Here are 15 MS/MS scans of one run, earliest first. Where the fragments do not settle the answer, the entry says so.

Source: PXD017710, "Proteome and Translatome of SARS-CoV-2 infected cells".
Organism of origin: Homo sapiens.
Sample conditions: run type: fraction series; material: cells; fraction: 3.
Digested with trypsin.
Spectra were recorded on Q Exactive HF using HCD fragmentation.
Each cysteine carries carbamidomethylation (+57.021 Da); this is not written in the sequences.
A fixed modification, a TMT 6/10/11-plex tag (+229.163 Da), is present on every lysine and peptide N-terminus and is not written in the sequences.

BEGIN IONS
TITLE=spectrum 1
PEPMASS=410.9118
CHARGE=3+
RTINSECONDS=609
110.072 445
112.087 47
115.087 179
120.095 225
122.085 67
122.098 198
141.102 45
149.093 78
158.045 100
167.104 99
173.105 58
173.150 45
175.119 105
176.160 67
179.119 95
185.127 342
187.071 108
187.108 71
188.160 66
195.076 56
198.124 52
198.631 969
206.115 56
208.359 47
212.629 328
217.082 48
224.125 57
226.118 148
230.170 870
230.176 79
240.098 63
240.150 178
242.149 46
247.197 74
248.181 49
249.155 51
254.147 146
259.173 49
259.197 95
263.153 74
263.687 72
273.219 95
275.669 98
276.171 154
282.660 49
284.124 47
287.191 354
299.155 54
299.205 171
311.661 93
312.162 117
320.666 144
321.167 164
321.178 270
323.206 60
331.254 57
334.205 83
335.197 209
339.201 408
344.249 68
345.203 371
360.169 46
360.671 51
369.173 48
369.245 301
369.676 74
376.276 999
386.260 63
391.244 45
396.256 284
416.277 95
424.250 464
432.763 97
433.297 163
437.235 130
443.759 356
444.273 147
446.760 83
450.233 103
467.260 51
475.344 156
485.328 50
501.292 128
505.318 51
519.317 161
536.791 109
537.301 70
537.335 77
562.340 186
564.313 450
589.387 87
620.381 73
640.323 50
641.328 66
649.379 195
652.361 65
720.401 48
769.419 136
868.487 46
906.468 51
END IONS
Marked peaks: 376.276 y1, 230.170 whole tag, 335.197 b4++, 562.340 y3, 652.361 b4-NH3, 505.318 y2, 112.087 imm R-NH3, 242.149 b2-H2O++
Proposed sequence: DRAPGEK
How sure: high, 85%
Calculated mass: 1229.7134 Da

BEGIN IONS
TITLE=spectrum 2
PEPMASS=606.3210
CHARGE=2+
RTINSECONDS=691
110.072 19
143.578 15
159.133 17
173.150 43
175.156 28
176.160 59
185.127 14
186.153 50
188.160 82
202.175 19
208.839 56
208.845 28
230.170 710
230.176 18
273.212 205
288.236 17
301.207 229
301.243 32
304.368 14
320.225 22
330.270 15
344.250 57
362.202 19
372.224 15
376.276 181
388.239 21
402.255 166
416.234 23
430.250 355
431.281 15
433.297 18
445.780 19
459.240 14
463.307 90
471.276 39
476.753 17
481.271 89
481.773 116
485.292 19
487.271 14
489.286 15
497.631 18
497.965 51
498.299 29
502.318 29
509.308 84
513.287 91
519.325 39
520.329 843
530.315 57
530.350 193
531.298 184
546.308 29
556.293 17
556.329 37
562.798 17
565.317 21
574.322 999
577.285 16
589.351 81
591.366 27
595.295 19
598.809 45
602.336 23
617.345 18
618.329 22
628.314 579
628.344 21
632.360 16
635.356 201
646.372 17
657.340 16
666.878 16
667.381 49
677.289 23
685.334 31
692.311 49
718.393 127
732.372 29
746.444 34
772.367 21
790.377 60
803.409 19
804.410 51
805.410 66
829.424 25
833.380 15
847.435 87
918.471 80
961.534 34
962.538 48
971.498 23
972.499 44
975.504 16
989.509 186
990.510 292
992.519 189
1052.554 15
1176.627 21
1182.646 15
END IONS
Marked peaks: 574.322 prec-CH4SO++, 520.329 y3, 230.170 whole tag, 628.314 b4-CH4SO, 635.356 y4, 376.276 y1, 513.287 b3-CH4SO, 692.311 b4, 502.318 y3-H2O, 618.329 y4-NH3, 772.367 b6-CH4SO, 433.297 y2, 617.345 y4-H2O, 577.285 b3
Proposed sequence: M[+15.9949]AEDSGK
How sure: low, 50%

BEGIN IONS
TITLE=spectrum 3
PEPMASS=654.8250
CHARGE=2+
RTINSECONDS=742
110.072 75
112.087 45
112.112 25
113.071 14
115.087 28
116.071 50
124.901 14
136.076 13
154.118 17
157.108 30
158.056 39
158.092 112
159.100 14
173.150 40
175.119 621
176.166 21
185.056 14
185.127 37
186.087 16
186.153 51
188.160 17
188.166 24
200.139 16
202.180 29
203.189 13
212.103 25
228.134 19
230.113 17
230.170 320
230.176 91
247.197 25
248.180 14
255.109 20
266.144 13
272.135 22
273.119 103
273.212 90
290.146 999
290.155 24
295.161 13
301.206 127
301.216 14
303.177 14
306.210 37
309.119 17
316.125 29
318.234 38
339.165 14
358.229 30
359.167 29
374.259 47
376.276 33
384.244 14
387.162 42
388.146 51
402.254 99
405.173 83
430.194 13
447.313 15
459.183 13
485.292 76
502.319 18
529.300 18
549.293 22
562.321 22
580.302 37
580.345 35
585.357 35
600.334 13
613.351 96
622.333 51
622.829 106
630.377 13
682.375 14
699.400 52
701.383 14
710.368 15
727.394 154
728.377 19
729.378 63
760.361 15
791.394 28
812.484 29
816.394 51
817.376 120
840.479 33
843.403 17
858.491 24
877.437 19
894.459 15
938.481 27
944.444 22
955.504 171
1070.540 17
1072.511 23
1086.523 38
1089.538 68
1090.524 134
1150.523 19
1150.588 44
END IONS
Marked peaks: no ion series assigned
Proposed sequence: not identified

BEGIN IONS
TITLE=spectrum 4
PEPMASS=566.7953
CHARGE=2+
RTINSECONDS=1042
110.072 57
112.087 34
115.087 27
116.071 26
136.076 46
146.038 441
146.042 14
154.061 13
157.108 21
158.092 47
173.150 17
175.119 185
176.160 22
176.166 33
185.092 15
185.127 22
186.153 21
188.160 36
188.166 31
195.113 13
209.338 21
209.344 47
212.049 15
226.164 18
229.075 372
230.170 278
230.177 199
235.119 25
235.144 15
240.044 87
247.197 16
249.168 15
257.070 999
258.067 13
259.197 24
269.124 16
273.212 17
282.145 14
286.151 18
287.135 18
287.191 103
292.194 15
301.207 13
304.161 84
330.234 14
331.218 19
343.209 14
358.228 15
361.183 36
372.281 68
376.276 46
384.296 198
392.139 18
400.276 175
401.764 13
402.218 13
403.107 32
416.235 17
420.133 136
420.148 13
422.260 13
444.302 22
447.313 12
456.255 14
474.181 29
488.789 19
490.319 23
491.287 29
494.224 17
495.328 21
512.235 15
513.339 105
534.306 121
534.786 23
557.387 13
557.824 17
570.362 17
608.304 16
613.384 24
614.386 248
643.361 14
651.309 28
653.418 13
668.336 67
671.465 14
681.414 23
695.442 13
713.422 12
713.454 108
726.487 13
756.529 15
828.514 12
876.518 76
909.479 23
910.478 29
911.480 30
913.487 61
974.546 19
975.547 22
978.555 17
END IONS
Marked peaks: no ion series assigned
Proposed sequence: no reliable match

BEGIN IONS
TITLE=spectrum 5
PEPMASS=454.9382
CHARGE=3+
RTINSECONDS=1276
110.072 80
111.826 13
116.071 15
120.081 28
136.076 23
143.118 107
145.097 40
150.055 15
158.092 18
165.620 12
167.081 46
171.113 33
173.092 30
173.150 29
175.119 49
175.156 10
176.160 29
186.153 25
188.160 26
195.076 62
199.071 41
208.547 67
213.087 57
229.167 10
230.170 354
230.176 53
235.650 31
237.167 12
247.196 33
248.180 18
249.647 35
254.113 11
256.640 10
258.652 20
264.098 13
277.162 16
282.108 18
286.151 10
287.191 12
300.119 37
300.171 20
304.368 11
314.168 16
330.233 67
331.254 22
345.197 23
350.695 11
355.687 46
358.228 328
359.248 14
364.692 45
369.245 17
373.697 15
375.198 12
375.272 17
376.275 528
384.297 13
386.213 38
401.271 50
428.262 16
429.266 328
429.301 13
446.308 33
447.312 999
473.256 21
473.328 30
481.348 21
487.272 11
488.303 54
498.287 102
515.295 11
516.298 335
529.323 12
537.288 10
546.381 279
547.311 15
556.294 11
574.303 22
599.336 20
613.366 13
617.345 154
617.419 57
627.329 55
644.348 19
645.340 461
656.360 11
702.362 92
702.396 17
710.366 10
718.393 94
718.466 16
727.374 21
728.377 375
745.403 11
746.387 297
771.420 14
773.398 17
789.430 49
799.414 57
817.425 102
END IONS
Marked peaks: 376.275 y1, 645.340 b5, 728.377 b6-H2O, 230.170 whole tag, 746.387 b6, 617.345 a5, 718.393 a6, 617.419 y3, 627.329 b5-H2O, 345.197 b1, 574.303 b4, 718.466 y4, 359.248 y1-NH3, 556.294 b4-H2O
Proposed sequence: DTGAATQLK
How sure: low, 55%

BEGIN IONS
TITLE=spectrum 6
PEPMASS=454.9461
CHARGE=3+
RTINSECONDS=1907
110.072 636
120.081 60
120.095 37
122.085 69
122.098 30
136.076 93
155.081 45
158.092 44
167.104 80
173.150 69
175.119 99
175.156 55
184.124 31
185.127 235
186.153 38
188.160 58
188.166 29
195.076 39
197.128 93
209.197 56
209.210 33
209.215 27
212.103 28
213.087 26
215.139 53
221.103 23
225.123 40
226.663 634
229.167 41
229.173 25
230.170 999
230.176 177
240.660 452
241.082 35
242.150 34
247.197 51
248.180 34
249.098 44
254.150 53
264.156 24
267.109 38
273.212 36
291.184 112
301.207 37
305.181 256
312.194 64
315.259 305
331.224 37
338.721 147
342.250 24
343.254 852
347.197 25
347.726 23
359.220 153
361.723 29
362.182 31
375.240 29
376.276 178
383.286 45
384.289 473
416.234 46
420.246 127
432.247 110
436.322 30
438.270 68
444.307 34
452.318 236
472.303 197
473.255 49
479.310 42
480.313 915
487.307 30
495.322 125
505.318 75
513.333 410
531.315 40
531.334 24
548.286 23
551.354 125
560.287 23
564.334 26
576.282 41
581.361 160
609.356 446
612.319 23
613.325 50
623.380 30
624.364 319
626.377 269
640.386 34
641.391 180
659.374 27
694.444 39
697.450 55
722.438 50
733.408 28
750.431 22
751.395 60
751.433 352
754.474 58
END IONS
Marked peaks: 230.170 whole tag, 480.313 b2, 343.254 b1, 110.072 imm H, 240.660 b2++, 609.356 b3, 513.333 y2, 624.364 y3-NH3, 315.259 a1, 305.181 b3++, 452.318 a2, 641.391 y3, 376.276 y1, 581.361 a3, 495.322 y2-H2O, 754.474 y4, 722.438 b4, 249.098 internal HE-H2O, 694.444 a4, 267.109 internal HE, 242.150 internal LQ, 623.380 y3-H2O, 361.723 b4++
Proposed sequence: IHELQHK
How sure: very low, 35%
Close rivals: IHLEQHK (very low, 10%)
Two adjacent residues could be the other way round.

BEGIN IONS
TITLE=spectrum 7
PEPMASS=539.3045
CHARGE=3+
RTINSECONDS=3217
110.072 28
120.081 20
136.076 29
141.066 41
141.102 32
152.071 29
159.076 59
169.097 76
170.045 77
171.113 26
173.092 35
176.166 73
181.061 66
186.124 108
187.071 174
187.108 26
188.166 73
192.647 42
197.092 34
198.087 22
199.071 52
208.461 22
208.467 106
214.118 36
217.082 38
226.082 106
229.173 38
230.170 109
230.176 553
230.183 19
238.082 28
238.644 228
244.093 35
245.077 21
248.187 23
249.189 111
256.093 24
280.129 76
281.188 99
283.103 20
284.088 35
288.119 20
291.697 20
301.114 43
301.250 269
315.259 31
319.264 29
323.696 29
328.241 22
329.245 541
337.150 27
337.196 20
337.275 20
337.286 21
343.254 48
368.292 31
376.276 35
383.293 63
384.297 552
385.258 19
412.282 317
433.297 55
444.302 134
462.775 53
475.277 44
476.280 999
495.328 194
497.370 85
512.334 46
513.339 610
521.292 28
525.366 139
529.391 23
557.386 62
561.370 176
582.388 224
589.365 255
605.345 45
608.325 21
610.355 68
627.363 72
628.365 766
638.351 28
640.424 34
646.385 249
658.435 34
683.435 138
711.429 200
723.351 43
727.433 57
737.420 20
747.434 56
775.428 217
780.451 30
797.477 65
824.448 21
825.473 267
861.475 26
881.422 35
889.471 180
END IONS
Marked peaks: no ion series assigned
Proposed sequence: unassigned

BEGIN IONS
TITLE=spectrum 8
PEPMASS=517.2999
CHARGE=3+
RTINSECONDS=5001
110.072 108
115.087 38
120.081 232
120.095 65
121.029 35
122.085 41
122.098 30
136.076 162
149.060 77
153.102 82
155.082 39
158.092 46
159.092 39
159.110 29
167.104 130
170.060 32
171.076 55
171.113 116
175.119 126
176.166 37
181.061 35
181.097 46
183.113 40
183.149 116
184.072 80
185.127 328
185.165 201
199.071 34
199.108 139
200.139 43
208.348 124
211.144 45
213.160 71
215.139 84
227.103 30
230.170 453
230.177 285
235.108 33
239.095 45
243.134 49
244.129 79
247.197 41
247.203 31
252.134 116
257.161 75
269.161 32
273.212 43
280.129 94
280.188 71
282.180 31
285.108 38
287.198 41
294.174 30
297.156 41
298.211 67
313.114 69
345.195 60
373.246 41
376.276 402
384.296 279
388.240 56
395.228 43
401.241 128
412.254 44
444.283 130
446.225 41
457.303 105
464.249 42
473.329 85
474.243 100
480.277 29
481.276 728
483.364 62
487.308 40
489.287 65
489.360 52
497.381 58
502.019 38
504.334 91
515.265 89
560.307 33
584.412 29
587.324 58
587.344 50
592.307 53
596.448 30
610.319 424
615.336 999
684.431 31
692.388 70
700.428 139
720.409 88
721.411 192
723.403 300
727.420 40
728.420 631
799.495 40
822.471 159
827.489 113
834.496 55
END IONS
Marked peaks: no ion series assigned
Proposed sequence: unassigned

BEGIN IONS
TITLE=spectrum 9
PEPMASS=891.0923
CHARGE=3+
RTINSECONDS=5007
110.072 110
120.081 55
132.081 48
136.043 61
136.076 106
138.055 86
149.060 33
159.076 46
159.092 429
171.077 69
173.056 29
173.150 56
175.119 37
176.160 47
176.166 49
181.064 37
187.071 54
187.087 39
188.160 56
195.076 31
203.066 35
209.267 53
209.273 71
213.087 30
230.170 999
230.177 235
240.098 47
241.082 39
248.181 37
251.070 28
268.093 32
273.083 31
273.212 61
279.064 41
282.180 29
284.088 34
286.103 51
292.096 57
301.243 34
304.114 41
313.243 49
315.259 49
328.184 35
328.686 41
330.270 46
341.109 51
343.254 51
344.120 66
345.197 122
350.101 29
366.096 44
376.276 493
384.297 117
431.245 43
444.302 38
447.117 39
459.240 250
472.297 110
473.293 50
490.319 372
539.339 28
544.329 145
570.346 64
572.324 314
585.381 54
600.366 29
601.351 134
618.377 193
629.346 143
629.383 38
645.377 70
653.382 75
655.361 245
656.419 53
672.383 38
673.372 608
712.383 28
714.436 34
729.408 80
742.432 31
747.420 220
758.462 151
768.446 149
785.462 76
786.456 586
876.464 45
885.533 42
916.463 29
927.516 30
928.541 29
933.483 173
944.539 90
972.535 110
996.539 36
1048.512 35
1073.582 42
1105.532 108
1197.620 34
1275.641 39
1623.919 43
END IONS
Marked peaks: no ion series assigned
Proposed sequence: no confident match

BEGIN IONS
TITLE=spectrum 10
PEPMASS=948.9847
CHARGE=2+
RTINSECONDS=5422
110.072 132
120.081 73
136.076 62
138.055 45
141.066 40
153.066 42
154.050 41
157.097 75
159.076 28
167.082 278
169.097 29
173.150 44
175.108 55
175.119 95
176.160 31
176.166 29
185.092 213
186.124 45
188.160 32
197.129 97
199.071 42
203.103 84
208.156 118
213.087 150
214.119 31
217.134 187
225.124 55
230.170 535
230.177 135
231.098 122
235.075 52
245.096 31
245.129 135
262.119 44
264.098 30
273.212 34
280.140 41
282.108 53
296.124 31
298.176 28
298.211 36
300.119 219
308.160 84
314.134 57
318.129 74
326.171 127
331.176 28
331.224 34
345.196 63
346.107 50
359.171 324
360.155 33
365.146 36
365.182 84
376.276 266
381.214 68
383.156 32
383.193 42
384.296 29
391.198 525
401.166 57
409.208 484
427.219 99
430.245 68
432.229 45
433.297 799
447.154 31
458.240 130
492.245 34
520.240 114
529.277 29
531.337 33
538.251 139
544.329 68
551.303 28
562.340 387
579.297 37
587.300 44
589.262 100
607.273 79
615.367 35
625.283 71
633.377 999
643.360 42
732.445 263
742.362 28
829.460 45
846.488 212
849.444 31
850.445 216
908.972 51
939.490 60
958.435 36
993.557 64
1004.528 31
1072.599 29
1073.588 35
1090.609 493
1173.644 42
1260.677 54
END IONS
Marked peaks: no ion series assigned
Proposed sequence: no reliable match

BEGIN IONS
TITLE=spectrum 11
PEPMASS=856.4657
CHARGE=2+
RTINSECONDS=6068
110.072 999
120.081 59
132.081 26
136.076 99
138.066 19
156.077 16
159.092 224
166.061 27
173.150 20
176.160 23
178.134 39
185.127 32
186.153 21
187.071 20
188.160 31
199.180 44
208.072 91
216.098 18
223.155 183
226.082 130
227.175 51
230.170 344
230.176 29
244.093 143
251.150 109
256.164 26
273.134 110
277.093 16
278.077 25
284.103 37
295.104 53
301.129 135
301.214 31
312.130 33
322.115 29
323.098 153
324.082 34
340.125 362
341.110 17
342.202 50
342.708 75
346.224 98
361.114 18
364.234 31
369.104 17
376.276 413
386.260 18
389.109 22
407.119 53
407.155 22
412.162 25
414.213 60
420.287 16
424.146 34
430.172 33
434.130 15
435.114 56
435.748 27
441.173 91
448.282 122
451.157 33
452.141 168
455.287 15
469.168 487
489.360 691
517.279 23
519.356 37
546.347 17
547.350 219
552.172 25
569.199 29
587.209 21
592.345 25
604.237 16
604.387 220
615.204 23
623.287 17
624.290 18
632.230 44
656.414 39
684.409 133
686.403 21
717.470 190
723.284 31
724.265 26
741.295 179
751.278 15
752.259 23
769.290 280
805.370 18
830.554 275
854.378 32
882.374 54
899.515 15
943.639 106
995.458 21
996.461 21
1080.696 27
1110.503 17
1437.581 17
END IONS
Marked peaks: no ion series assigned
Proposed sequence: unidentified

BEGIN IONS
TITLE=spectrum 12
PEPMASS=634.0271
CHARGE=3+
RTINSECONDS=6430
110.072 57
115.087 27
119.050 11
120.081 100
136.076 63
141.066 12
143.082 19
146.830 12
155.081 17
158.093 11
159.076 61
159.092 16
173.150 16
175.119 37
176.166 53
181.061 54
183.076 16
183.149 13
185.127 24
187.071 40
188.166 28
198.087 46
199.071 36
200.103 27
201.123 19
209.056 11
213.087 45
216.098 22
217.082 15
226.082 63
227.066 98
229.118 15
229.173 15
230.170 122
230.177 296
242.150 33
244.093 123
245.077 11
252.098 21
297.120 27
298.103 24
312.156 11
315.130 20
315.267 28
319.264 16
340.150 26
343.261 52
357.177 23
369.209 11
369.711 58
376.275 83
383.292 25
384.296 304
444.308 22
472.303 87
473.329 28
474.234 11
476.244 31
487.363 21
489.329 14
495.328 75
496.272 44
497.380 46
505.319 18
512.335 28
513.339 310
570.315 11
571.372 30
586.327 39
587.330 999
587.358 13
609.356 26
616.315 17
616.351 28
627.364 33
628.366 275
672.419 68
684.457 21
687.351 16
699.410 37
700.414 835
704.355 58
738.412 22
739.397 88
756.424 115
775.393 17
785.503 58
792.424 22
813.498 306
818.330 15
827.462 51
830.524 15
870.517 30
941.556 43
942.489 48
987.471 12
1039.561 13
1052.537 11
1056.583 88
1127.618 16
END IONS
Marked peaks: no ion series assigned
Proposed sequence: no reliable match

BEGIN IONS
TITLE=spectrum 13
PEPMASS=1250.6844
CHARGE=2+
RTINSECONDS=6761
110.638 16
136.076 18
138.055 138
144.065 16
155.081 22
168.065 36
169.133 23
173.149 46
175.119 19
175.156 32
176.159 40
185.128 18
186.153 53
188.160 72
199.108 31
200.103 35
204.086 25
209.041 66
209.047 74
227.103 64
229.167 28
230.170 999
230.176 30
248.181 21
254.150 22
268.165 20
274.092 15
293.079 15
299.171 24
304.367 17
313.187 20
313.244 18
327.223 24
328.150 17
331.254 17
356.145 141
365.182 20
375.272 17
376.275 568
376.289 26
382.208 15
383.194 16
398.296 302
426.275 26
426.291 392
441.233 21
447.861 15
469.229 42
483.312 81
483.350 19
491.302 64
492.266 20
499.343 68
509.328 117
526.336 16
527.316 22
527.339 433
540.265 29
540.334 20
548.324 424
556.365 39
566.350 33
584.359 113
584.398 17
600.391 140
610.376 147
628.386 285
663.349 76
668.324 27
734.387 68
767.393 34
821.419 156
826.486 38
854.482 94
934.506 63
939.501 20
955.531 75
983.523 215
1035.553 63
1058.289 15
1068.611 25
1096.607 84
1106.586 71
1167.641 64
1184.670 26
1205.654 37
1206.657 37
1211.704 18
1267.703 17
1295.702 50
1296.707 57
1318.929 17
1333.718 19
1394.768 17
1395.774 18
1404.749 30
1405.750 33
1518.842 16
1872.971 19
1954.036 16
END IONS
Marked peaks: no ion series assigned
Proposed sequence: no peptide assigned

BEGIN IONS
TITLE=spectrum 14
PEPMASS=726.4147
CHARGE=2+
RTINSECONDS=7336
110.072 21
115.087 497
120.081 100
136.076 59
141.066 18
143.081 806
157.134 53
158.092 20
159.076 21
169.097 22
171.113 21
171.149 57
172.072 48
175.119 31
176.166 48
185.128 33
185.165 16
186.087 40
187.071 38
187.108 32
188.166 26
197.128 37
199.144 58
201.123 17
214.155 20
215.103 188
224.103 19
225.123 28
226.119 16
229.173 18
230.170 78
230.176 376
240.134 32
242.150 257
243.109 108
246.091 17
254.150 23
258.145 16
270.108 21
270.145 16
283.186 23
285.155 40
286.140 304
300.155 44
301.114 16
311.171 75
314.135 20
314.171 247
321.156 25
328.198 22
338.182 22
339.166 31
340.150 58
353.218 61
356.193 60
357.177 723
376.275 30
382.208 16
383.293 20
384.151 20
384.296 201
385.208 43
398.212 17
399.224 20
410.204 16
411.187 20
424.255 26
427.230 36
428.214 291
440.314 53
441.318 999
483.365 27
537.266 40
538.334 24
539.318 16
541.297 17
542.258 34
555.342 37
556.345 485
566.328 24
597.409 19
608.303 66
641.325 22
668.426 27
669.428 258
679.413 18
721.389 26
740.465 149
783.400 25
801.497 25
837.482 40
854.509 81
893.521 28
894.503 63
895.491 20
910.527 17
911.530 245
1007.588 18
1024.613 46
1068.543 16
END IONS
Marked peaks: no ion series assigned
Proposed sequence: not identified

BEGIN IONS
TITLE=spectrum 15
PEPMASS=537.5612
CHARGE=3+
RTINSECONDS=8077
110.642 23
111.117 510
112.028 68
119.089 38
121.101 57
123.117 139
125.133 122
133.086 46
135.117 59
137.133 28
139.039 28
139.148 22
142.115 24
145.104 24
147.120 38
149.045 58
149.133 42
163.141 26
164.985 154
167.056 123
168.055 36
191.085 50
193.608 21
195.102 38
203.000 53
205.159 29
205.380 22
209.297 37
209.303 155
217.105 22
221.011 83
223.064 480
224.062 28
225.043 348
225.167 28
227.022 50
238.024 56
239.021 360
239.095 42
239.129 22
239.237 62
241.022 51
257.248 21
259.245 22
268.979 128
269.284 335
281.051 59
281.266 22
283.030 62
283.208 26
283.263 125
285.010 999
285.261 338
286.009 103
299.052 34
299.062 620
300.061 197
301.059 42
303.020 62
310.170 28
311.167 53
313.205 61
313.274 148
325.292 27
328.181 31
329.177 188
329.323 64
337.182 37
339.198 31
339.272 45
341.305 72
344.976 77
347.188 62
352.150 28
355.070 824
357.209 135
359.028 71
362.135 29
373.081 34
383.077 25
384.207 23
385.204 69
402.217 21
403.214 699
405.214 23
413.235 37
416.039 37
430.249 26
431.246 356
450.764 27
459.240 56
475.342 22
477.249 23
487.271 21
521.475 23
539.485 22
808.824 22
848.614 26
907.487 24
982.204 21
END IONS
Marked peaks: no ion series assigned
Proposed sequence: unidentified